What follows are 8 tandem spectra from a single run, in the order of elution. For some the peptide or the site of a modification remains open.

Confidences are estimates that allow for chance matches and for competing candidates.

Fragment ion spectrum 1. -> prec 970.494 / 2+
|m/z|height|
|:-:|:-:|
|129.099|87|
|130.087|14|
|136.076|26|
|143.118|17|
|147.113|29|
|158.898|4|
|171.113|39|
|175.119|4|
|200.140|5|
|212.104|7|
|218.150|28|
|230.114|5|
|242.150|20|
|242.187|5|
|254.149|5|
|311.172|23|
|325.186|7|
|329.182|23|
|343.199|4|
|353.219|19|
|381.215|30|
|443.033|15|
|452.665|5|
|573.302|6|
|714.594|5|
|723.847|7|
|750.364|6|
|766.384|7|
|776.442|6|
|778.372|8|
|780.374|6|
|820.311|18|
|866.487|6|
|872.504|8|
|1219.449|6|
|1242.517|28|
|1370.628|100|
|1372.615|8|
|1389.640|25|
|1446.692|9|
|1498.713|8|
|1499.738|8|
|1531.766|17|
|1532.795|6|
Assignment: VAASLKPQQEEADGIYAK and a sodium ion in place of a proton (+21.982 Da), position not fixed by the fragments
Est. probability: 0.90
Competing matches: -
Assigned peaks: 130.087 y1-NH3 | 136.076 immonium Y | 143.118 a2 | 147.113 y1 | 171.113 b2 | 200.140 y2-H2O | 212.104 int. AAS-H2O | 218.150 y2 | 230.114 int. AAS | 242.150 b3 | 242.187 int. LK | 311.172 b4-H2O | 329.182 b4 | 343.199 int. AASL | 381.215 y3 | 723.847 b14(2+) | 1370.628 y12 | 1372.615 b13-NH3 | 1446.692 b14 | 1498.713 y13

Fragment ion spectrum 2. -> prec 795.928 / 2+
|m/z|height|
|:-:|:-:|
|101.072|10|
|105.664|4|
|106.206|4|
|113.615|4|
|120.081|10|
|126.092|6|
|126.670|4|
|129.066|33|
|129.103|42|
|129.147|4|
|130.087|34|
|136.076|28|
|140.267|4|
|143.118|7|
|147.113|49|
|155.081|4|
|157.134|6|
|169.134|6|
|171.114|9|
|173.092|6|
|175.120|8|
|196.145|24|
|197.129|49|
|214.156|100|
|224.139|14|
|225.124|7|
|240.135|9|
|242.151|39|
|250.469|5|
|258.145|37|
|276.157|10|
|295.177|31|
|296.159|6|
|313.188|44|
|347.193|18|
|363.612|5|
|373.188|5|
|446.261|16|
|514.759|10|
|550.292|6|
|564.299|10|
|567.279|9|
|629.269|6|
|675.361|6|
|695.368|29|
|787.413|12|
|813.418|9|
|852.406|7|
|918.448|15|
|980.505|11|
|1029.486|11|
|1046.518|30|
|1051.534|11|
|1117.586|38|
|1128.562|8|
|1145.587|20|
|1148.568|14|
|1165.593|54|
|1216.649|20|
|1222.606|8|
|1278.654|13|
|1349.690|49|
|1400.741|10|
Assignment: QIAINAGLDGAVVAEK plus a sodium ion in place of a proton (+21.982 Da), site not determined
Est. probability: 0.90
Competing matches: -
Assigned peaks: 101.072 a1 | 129.066 int. AG | 129.103 y1-H2O | 130.087 y1-NH3 | 143.118 int. GL-CO | 147.113 y1 | 171.114 int. GL | 214.156 a2 | 224.139 b2-H2O | 225.124 b2-NH3 | 242.151 b2 | 258.145 y2-H2O | 276.157 y2 | 295.177 b3-H2O | 296.159 b3-NH3 | 313.188 b3 | 347.193 y3 | 446.261 y4 | 675.361 y14(2+) | 787.413 precursor-NH3(2+) | 918.448 b9 | 980.505 y10 | 1029.486 b11-NH3 | 1046.518 b11 | 1051.534 y11 | 1128.562 b12-NH3 | 1145.587 b12 | 1148.568 y12-NH3 | 1165.593 y12 | 1278.654 y13 | 1349.690 y14

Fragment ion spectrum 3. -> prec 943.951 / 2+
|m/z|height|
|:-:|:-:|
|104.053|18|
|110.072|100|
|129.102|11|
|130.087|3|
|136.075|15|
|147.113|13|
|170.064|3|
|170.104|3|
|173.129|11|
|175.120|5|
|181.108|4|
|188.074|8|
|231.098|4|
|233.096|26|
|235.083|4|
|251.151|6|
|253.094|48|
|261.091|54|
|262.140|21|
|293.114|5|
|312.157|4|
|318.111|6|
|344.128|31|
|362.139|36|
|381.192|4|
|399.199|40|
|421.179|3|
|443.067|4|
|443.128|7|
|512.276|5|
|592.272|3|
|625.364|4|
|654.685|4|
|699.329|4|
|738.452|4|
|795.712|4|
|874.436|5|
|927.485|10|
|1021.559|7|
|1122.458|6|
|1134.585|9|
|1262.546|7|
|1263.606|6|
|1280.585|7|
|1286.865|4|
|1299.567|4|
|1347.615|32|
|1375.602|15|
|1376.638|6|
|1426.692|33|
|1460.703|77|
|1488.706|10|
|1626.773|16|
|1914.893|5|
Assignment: METVYENPYILIHDK with a sodium ion in place of a proton (+21.982 Da) (unlocalised)
Est. probability: 0.90
Competing matches: -
Assigned peaks: 104.053 immonium M | 110.072 immonium H | 129.102 y1-H2O | 130.087 y1-NH3 | 136.075 immonium Y | 147.113 y1 | 231.098 int. ET | 233.096 a2 | 251.151 int. IH | 253.094 int. HD | 261.091 b2 | 262.140 y2 | 344.128 b3-H2O | 362.139 b3 | 381.192 y3-H2O | 399.199 y3 | 512.276 y4 | 625.364 y5 | 738.452 y6 | 1262.546 b10 | 1426.692 y11 | 1460.703 a12 | 1488.706 b12

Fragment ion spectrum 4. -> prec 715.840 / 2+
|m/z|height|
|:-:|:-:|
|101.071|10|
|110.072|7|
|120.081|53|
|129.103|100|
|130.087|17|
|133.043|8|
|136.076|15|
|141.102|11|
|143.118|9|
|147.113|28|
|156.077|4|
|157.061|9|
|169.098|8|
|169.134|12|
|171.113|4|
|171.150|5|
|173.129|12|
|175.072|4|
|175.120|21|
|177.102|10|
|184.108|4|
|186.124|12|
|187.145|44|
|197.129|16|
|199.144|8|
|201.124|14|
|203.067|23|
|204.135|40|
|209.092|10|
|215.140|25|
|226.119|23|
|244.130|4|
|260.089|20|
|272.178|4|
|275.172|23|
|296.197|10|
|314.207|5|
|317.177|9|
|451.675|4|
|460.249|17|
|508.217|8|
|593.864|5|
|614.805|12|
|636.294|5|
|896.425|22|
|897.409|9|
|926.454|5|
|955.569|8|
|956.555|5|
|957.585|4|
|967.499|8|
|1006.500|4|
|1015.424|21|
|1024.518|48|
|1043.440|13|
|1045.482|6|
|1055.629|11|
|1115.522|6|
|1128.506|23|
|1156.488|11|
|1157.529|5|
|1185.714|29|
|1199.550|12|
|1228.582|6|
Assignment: unknown

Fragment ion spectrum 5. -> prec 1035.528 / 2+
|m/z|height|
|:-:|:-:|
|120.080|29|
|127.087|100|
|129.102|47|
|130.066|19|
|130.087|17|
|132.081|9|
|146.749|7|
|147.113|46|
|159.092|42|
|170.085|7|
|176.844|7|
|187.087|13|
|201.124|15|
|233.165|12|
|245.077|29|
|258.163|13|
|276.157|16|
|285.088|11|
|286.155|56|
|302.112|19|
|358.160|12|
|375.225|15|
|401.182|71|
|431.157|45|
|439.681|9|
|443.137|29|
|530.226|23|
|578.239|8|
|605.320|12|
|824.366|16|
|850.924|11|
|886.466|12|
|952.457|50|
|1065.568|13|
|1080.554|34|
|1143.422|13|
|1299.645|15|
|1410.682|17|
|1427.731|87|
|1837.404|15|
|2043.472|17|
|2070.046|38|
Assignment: VWDEISFIKPVETEVEK + a sodium ion in place of a proton (+21.982 Da) (site open)
Est. probability: 0.90
Competing matches: -
Assigned peaks: 120.080 immonium F | 129.102 y1-H2O | 130.087 y1-NH3 | 147.113 y1 | 159.092 immonium W | 201.124 int. IS | 245.077 int. DE | 258.163 a2 | 276.157 y2 | 286.155 b2 | 302.112 int. WD | 358.160 int. DEI | 375.225 y3 | 401.182 b3 | 431.157 int. WDE | 530.226 b4 | 605.320 y5 | 952.457 y8 | 1080.554 y9 | 1427.731 y12 | 2070.046 precursor

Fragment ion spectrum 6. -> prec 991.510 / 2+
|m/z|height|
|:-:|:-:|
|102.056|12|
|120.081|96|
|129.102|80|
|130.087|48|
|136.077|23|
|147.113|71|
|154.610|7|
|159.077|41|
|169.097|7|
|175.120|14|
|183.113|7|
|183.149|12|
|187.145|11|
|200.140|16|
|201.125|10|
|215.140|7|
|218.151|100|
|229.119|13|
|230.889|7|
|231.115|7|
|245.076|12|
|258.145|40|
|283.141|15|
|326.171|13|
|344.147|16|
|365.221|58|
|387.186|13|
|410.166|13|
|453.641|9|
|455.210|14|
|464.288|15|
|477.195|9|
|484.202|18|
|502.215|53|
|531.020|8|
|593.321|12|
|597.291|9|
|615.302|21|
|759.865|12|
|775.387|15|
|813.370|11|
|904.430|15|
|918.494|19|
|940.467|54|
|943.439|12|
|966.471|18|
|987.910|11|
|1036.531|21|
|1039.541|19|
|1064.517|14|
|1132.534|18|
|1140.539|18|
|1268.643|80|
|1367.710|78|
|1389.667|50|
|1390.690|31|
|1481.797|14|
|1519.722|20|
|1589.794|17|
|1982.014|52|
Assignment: unassigned

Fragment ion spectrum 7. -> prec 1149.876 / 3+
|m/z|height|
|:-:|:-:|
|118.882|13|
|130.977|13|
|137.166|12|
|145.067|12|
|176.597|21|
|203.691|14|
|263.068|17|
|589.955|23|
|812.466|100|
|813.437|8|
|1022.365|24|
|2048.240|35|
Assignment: DM[+15.9949]IFEFGNDGFAGILQDTSLDEAMPLAENLR via the M+2 peak
Est. probability: 0.50
Competing matches: DMIFEFGNDGFAGILQDTSLDEAM[+15.9949]PLAENLR via the M+2 peak (prob. 0.10); something else (prob. 0.40)
Assigned peaks, assuming the first: 263.068 b2 | 812.466 y7

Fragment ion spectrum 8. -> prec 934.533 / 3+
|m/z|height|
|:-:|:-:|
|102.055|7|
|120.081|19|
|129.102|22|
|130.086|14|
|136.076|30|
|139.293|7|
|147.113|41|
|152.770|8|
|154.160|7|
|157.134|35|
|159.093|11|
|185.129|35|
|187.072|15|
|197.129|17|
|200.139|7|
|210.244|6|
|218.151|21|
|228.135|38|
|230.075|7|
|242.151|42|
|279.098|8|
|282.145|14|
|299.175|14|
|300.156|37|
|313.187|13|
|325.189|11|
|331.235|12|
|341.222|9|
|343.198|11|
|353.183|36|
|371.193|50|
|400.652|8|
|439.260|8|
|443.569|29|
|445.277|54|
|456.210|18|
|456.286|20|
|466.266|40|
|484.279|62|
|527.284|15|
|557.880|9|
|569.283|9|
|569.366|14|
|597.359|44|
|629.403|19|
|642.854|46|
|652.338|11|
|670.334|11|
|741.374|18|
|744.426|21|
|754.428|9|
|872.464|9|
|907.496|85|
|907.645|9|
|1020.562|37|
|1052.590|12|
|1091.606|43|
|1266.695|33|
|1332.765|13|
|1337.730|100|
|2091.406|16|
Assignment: EGLALIN[+0.9840]GTTVLTAIGALALYDAINLAK via the M+1 peak
Est. probability: 0.90
Competing matches: -
Assigned peaks: 102.055 a1 | 129.102 y1-H2O | 130.086 y1-NH3 | 136.076 immonium Y | 147.113 y1 | 157.134 int. LA-CO | 185.129 int. LA | 187.072 b2 | 200.139 y2-H2O | 218.151 y2 | 228.135 int. IN | 242.151 int. GLA | 279.098 int. YD | 282.145 b3-H2O | 300.156 b3 | 313.187 int. AIGA | 331.235 y3 | 341.222 int. INL | 343.198 a4 | 353.183 b4-H2O | 371.193 b4 | 445.277 y4 | 456.286 a5 | 466.266 b5-H2O | 484.279 b5 | 569.366 a6 | 597.359 b6 | 629.403 y6 | 744.426 y7 | 907.496 y8 | 1020.562 y9 | 1091.606 y10 | 1266.695 b13-H2O | 1332.765 y13 | 1337.730 b14-H2O

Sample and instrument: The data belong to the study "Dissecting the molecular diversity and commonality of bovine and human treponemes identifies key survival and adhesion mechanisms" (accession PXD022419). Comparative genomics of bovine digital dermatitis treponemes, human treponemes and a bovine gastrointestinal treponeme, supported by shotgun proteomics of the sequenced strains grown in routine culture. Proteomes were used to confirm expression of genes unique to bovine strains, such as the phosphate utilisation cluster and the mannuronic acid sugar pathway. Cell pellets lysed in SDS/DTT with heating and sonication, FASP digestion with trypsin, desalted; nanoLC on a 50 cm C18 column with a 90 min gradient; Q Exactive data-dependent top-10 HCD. Sample conditions: material: cell pellet. Enzyme: trypsin. Spectra from Q Exactive.